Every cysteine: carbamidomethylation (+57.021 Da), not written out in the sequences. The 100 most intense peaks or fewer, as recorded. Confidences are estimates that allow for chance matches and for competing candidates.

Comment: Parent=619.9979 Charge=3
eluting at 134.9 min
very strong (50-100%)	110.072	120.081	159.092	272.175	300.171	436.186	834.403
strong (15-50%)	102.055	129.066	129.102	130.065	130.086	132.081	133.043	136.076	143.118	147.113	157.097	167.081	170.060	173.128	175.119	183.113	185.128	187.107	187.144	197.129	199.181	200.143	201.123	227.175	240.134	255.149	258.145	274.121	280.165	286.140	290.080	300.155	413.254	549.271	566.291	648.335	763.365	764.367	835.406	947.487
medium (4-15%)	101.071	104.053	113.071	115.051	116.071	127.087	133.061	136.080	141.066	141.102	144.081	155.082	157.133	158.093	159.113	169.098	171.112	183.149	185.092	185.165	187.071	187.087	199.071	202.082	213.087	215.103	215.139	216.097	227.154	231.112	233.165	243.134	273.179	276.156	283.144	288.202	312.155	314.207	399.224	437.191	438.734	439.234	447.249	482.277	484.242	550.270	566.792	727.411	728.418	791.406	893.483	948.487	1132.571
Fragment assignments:
147.113	y1 +K
276.156	y2 +E
436.186	y3 +C
549.271	y4 +I
648.335	y5 +V
763.365	y6 +D
834.403	y7 +A
947.487	y8 +L
566.291	y10++ +PS
300.171	b2 +WL
413.254	b3 +L
727.411	b6 +LSN
129.102	y1-H2O
130.086	y1-NH3
258.145	y2-H2O
893.483	b8-H2O
272.175	a2
286.140	int. ADV
300.155	int. LAD
314.207	int. LLS
399.224	int. LADV
484.242	int. PSLAD
102.055	immonium E
133.043	immonium C(cam)
159.092	immonium W
273.179	a2 isotope
437.191	y3 isotope
550.270	y4 isotope
566.792	y10++ isotope
728.418	b6 isotope
764.367	y6 isotope
835.406	y7 isotope
948.487	y8 isotope
Interpretation: WLLLSNPSLADVICEK [confident]
Molecular formula: C84H136N20O25S
Calculated mass: 1856.9706 Da
Precursor mass error: +0.7 ppm
Matched intensity: 44%
From protein: Alpha-1,4 glucan phosphorylase (bma-pygl-1, A0A0K0JKZ9)
Protein positions: 495-510
Organism: Brugia malayi
Neutral mass: 1856.972 Da
Residues whose order the peaks leave open: W1-L2, L4-N6, P7-S8

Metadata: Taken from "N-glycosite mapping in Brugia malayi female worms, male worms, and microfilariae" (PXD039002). The sample was obtained from Brugia malayi. Sample conditions: material: microfilariae; time: microfilariae; treatment: PNGase F deglycosylation in 18O water; extract: total tryptic peptides (no enrichment). Peptides were generated by digestion with trypsin. MS instrument: Q Exactive | fragmentation: HCD.